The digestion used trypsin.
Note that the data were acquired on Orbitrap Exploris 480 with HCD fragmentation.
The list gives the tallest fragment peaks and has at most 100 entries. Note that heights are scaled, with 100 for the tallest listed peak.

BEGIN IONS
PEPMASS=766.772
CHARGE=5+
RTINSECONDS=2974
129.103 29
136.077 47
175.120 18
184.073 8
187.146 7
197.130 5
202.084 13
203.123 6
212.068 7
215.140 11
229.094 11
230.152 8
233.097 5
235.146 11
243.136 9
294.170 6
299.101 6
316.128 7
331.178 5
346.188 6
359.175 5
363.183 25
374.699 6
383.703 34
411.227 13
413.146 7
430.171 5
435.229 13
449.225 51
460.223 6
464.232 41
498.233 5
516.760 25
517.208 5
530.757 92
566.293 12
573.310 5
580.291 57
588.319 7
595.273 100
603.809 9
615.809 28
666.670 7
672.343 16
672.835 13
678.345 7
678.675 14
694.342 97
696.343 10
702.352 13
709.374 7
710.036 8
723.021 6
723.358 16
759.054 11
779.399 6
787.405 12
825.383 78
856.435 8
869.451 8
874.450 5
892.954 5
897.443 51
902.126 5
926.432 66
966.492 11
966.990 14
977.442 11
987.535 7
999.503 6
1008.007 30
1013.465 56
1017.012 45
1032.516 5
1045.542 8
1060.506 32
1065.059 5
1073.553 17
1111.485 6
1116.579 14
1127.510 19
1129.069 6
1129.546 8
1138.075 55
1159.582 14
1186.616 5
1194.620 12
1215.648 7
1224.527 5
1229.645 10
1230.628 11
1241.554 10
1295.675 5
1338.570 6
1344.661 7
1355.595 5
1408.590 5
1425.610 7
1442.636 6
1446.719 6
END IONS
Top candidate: HRLNSTGMYVANTKPGGFTIEISNNNSTMVMTGMR (almost certain)
Modifications: none
Calculated monoisotopic mass: 3828.8168 Da
Bond coverage: 27 of 34
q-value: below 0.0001
Precursor neutral mass: 3828.824 Da
Stretches of unproven order: H1-R2, L3-T6, P15-G17, G33-M34
Ion assignments:
136.077: Y immonium
175.120: y1
184.073: int. NS-H2O
187.146: int. TI-CO
197.130: int. TI-H2O
202.084: int. NS
215.140: int. TI
229.094: int. NN
230.152: int. TK
233.097: int. TM
243.136: int. IE
294.170: b2
316.128: int. SNN
346.188: b6-H2O++
359.175: int. PGGF
363.183: y3
374.699: b7-H2O++
383.703: b7++
430.171: int. SNNN
449.225: b8++
460.223: int. PGGFT
464.232: y4
498.233: y9-H2O++
530.757: b9++
573.310: int. PGGFTI
580.291: b10++
595.273: y5
615.809: b11++
672.835: b12++
678.345: b19+++
678.675: b19+++ 13C
694.342: y6
709.374: b6
723.358: b13++
759.054: b21+++
787.405: b14++
825.383: y7
869.451: a8
892.954: b17++
897.443: b8
926.432: y8
966.492: b18++
966.990: b18++ 13C
1008.007: b19-H2O++
1013.465: y9
1017.012: b19++
1032.516: a9
1060.506: b9
1073.553: b20++
1127.510: y10
1129.069: b21-H2O++
1138.075: b21++
1159.582: b10
1194.620: b22++
1224.527: y11-NH3
1241.554: y11
1338.570: y12-NH3
1344.661: b12
1355.595: y12
1425.610: y13-NH3
1442.636: y13